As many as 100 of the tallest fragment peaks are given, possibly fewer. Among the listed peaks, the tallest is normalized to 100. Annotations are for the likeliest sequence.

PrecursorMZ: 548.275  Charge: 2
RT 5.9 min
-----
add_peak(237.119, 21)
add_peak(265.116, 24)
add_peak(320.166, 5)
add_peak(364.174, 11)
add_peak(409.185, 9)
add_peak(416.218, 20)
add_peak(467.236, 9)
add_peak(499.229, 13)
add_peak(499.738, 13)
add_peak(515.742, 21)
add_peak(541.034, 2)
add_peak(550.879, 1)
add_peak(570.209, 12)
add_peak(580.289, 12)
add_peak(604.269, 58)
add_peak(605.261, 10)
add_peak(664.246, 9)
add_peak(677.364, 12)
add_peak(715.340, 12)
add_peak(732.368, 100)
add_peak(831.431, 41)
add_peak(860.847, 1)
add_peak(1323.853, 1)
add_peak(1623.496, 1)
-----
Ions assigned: 604.269: y5; 732.368: y6 +K; 831.431: y7 +V; 416.218: y7++; 265.116: b2 +TY; 677.364: b6; 715.340: y6-NH3; 237.119: a2
Hits: {"TYVKGQEDR": "near certain"}
Modifications: none
Calculated mass: 1094.5356 Da
Matched intensity: 69%
Cleavages seen: 4 of 8
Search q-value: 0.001
Taxon: Cicer arietinum
Cleavage: one end was not made by the enzyme
Order taken from the database: T1-Y2, G5-Q6, E7-R9

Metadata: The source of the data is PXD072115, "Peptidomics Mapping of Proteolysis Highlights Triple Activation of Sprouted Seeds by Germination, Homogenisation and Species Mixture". MS/MS acquired on timsTOF Pro.